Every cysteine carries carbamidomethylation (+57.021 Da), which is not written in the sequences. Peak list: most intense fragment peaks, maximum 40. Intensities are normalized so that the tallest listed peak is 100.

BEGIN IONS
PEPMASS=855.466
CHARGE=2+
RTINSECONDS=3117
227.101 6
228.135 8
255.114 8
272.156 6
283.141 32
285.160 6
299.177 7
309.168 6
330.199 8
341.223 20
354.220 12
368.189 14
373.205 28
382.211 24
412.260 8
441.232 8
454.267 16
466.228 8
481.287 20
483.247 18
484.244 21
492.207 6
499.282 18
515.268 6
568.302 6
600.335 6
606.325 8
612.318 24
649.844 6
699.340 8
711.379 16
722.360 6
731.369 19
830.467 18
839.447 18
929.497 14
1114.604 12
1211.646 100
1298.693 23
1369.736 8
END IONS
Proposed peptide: LLNASPGQVVMVQPEK (very high)
Modified residues: none | Chemical formula: C75H128N20O23S | Calculated monoisotopic mass: 1708.9182 Da | Backbone bonds with an ion: 8 of 15 | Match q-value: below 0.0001 | Neutral mass: 1708.917 Da | Order taken from the database: L1-N3, G7-Q8, V12-Q13, P14-K16
Peak assignments: int PE at 227.10; int LN at 228.14; int PGQ at 283.14; b3 at 341.22; y3 at 373.21; int PGQV at 382.21; b4 at 412.26; y4-H2O at 483.25; y4-NH3 at 484.24; b5 at 499.28; y5 at 600.34; y11^2 at 606.33; int PGQVVM at 612.32; y12^2 at 649.84; y6 at 731.37; y8 at 929.50; y10 at 1114.60; y11 at 1211.65; y12 at 1298.69; y13 at 1369.74

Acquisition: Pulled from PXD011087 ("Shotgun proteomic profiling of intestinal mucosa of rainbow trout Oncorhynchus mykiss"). The origin of the sample is Oncorhynchus mykiss. Conditions of this sample: material: posterior intestinal mucosa; treatment: Yersinia ruckeri biotype 2 (A7959-11) bath exposure; time: 3 days post exposure; extract: FASP tryptic digest. Peptides were produced with trypsin as the protease. The instrument was TripleTOF 5600.